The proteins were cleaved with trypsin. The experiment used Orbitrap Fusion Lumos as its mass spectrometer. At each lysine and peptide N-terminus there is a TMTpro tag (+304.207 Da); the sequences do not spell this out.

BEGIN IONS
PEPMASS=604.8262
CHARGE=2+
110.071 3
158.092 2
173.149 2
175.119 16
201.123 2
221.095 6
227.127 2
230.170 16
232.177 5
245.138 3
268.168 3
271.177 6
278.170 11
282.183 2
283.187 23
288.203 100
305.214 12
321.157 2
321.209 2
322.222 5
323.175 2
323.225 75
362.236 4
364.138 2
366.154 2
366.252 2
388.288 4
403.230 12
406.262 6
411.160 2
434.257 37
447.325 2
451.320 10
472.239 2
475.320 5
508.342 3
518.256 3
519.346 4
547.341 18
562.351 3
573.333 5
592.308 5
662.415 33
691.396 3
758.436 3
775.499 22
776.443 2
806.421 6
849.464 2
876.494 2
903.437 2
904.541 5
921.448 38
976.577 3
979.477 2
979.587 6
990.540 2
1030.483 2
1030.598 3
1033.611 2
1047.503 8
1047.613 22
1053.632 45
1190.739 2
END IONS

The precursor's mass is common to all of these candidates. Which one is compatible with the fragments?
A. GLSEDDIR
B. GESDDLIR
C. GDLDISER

Option A: GLSEDDIR.

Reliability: high, 99%
Labelled peaks:
| m/z | ion |
|---|---|
| 158.092 | y1-NH3 |
| 175.119 | y1 |
| 271.177 | y2-NH3 |
| 288.203 | y2 |
| 305.214 | whole tag |
| 362.236 | b1 |
| 403.230 | y3 |
| 447.325 | a2 |
| 475.320 | b2 |
| 518.256 | y4 |
| 562.351 | b3 |
| 691.396 | b4 |
| 806.421 | b5 |
| 903.437 | b6-H2O |
| 921.448 | b6 |